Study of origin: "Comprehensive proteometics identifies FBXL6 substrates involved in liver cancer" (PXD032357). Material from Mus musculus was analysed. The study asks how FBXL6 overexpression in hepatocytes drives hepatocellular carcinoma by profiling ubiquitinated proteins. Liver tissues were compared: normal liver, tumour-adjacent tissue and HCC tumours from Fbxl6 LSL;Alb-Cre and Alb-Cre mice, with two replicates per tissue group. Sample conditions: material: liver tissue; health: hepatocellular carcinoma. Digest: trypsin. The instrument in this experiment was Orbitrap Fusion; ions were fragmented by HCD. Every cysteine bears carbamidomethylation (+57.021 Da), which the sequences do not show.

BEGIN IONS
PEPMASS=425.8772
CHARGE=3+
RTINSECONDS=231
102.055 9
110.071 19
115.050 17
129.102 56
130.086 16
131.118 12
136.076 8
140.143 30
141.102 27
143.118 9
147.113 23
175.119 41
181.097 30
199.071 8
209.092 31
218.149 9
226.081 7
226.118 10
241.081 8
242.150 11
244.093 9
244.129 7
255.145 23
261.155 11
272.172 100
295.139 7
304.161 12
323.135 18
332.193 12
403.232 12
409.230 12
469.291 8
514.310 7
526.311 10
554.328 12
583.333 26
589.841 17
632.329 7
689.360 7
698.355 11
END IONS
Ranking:
- LQEDTDK[GG]ANK [90%]
Modified residues: a diglycine remnant of ubiquitin on K7
Calculated monoisotopic mass: 1274.6103 Da
Precursor error: -0.4 ppm
Share of listed intensity explained: 21%
Protein's organism: Mus musculus
Precursor neutral mass: 1274.610 Da
Order not shown by the fragments: L1-Q2, E3-T5, D6-K7
Peak assignments: 129.102 [y1-H2O], 147.113 [y1], 130.086 [y1-NH3], 332.193 [y3], 261.155 [y2], 242.150 [b2], 102.055 [imm. E], 244.129 [y2-NH3], 689.360 [y5]